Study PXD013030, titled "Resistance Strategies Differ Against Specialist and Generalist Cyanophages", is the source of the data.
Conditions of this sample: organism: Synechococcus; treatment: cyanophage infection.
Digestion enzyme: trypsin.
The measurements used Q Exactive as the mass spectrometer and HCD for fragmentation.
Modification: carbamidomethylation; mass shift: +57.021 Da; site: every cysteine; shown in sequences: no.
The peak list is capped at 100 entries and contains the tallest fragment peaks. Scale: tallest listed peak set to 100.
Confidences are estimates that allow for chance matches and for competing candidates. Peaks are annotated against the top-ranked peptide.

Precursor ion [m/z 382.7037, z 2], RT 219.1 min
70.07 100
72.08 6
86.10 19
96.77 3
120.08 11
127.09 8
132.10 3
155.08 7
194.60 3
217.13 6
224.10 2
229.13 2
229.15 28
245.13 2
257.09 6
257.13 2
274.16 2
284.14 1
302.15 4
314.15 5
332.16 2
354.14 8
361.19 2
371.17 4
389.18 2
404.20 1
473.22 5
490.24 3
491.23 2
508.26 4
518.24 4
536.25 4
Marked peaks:
70.07	immonium P
86.10	immonium L/I
120.08	immonium F
127.09	a2
132.10	y1
155.08	b2
217.13	int PF-CO
229.15	y2
245.13	int PF
274.16	a3
284.14	b3-H2O
302.15	b3
314.15	int PFS-H2O
332.16	int PFS
361.19	a4
371.17	b4-H2O
389.18	b4
508.26	a5
518.24	b5-H2O
536.25	b5
Hits:
#1 GPFSFPL, high, 95%
Molecular formula: C39H53N7O9
Theoretical neutral mass: 763.3905 Da
Precursor mass error: +3.1 ppm
Matched intensity: 84%
Bond coverage: 5 of 6
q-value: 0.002
Peptide ends: one end was not made by the enzyme
Order not shown by the fragments: G1-P2